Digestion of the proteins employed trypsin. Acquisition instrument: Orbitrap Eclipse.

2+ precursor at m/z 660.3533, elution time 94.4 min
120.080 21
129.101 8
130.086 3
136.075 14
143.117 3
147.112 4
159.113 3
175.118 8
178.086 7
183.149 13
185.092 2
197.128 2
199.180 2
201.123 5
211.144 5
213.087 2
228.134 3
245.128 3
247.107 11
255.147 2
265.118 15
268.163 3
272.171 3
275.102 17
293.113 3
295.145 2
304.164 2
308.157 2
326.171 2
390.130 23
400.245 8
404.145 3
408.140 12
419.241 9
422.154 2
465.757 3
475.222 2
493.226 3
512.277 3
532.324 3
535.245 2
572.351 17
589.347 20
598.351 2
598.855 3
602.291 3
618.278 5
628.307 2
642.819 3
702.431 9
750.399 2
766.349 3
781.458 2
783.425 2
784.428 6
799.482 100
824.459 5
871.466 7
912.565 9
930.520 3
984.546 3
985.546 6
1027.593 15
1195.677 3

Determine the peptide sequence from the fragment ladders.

The precursor ion at m/z 660.3533 carries charge 2+, so its neutral mass is 1318.692 Da.

With water plus a proton (19.018) as the starting point, the y ladder from the C-terminus reads:
y1 175.118: +156.100 = R
y2 272.171: +97.053 = P
y3 419.241: +147.070 = F
y4 532.324: +113.083 = L/I
y5 589.347: +57.023 = G
y6 702.431: +113.084 = L/I
y7 799.482: +97.051 = P
y8 912.565: +113.083 = L/I
y9 1027.593: +115.028 = D
Subtracting the last y ion from MH+: 292.11 = perhaps E + Y (order unknown)

From the N-terminus, the b series, with one proton (1.007) as its origin:
b2 293.113: +292.106 = perhaps E + Y (order unknown)
b3 408.140: +115.027 = D
b5 618.278: +210.138 = perhaps L/I + P (order unknown)

So far the sequence reads [gap 292.106]DLPLGLFPR, with masses in place of the unread parts. L stands for leucine or isoleucine, which have the same mass.

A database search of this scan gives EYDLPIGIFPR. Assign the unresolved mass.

292.106 = EY (calculated 292.106)
The peptide's calculated mass is 1318.692 Da.

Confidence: secure, 99%
Peaks accounted for: 120.080 is imm F, 136.075 is imm Y, 175.118 is y(1)+, 183.149 is int LP-CO, 211.144 is int LP, 245.128 is int FP, 255.147 is y(2)-NH3+, 265.118 is a(2)+, 268.163 is int PIG, 272.171 is y(2)+, 275.102 is b(2)-H2O+, 293.113 is b(2)+, 326.171 is int DLP, 390.130 is b(3)-H2O+, 400.245 is y(7)++, 408.140 is b(3)+, 419.241 is y(3)+, 532.324 is y(4)+, 589.347 is y(5)+, 618.278 is b(5)+, 702.431 is y(6)+, 799.482 is y(7)+, 912.565 is y(8)+, 1027.593 is y(9)+